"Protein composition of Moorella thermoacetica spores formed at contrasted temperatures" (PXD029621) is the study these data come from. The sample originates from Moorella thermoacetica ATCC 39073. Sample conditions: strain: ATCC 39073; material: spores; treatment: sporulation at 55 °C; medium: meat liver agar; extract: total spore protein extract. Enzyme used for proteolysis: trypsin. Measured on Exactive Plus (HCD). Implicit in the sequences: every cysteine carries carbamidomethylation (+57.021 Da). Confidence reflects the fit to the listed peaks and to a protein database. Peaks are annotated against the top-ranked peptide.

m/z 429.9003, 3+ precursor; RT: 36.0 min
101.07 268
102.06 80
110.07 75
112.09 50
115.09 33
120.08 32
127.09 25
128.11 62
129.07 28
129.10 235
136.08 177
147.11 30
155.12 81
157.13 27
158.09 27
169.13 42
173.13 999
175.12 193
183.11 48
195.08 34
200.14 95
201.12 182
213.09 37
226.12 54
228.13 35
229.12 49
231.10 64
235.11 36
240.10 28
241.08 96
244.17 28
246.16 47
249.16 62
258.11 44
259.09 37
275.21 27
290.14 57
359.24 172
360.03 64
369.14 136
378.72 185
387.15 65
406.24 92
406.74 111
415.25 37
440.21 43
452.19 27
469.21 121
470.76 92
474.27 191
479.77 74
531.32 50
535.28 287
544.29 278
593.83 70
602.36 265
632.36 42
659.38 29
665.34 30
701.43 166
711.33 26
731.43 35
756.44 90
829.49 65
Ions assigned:
173.13  a2
535.28  y9-H2O 2+
544.29  y9 2+
101.07  imm Q
602.36  y5
175.12  y1
474.27  y4
201.12  b2
359.24  y3
701.43  y6
369.14  int(EEQ-H2O)
406.74  y7-NH3 2+
241.08  int(EE-H2O)
200.14  int(QV-CO)
406.24  y7-H2O 2+
470.76  y8-H2O 2+
102.06  imm E
479.77  y8 2+
593.83  y10 2+
829.49  y7
387.15  int(EEQ)
231.10  int(EE-CO)
112.09  imm R-NH3
229.12  int(VE)
183.11  b2-H2O
246.16  y2
258.11  int(EQ)
259.09  int(EE)
415.25  y7 2+
228.13  int(QV)
240.10  int(EQ-H2O)
158.09  y1-NH3
Sequence: TVEEQVKDLAR
Posterior probability: 0.99
Also possible: nothing close
Chemical formula: C54H94N16O20; Backbone bonds with an ion: 10 of 10; Organism: Moorella thermoacetica; Observed mass: 1286.679 Da